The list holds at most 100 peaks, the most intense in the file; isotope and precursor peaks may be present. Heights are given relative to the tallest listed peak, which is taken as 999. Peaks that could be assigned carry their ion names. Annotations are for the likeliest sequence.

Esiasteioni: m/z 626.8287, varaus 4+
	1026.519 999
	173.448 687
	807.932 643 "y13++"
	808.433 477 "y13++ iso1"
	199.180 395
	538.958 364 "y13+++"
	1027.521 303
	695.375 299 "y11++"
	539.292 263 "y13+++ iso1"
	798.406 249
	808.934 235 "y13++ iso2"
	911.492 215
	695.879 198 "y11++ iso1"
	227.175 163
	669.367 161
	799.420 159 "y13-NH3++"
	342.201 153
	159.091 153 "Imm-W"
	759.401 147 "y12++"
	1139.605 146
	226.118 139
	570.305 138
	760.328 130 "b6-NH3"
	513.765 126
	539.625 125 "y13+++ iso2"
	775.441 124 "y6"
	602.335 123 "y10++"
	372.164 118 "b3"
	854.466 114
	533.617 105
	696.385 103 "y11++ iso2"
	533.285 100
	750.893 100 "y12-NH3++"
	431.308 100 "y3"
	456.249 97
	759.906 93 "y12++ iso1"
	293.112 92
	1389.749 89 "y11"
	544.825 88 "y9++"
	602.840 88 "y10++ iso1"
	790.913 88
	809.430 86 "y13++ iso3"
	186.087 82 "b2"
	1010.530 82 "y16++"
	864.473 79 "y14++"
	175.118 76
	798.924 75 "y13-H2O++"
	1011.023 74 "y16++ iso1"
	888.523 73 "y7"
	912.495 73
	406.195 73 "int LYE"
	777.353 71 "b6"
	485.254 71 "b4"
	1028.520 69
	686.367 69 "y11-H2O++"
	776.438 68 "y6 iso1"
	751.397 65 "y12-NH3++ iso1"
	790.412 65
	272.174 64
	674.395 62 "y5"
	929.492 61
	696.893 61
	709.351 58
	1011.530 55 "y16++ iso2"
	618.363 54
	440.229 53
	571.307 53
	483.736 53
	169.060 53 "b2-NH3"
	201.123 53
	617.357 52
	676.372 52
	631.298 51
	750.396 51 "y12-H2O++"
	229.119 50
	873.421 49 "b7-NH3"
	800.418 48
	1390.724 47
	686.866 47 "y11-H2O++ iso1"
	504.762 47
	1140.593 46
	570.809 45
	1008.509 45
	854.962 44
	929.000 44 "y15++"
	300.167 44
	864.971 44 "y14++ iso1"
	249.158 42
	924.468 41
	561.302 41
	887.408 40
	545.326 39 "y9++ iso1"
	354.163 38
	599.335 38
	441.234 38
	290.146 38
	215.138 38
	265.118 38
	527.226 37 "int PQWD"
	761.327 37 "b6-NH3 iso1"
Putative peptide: ANWLYELPQWDSILTQDKRK (99%)
PTMs: none | Molecular formula: C115H174N30O33 | Theoretical neutral mass: 2503.2860 Da | Share of listed intensity explained: 48% | Bond coverage: 14 of 19 | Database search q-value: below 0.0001 | Organism: Enterocloster citroniae | Precursor neutral mass: 2503.286 Da

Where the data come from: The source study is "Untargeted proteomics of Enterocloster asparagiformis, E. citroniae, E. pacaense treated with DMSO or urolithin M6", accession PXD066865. The sample was digested using trypsin. The measurements were made on Orbitrap Fusion.